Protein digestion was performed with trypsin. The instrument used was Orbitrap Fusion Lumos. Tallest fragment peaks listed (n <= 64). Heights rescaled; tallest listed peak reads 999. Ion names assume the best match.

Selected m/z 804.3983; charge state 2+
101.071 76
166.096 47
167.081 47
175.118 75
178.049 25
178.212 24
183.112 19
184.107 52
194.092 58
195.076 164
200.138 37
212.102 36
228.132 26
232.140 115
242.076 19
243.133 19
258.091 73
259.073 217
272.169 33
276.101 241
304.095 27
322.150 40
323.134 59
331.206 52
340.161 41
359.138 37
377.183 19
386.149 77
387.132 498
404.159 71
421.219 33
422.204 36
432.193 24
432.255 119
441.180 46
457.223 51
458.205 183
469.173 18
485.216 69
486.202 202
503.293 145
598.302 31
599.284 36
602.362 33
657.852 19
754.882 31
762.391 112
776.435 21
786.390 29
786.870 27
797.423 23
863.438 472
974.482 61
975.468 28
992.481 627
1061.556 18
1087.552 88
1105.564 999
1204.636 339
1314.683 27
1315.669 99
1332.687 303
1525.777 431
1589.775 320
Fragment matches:
175.118 → y(1)
232.140 → y(2)
331.206 → y(3)
432.255 → y(4)
503.293 → y(5)
602.362 → y(6)
762.391 → y(7)
863.438 → y(8)
992.481 → y(9)
1105.564 → y(10)
1204.636 → y(11)
1332.687 → y(12)
276.101 → b(2)
404.159 → b(3)
1087.552 → y(10)-H2O
1314.683 → y(12)-H2O
1315.669 → y(12)-NH3
212.102 → b(2)-CH4SO
258.091 → b(2)-H2O
259.073 → b(2)-NH3
340.161 → b(3)-CH4SO
386.149 → b(3)-H2O
387.132 → b(3)-NH3
485.216 → b(4)-H2O
486.202 → b(4)-NH3
598.302 → b(5)-H2O
599.284 → b(5)-NH3
101.071 → a(1)
200.138 → internal QV-CO
228.132 → internal QV
243.133 → internal LE
432.193 → internal TC(+57.02)VA
Putative peptide: QM(+15.99)QVLETC(+57.02)VATVGR
Confidence: very strong, 99%
Close rivals: none
Modified residues: oxidation on M2 and carbamidomethylation on C8
Elemental formula: C65H114N20O23S2
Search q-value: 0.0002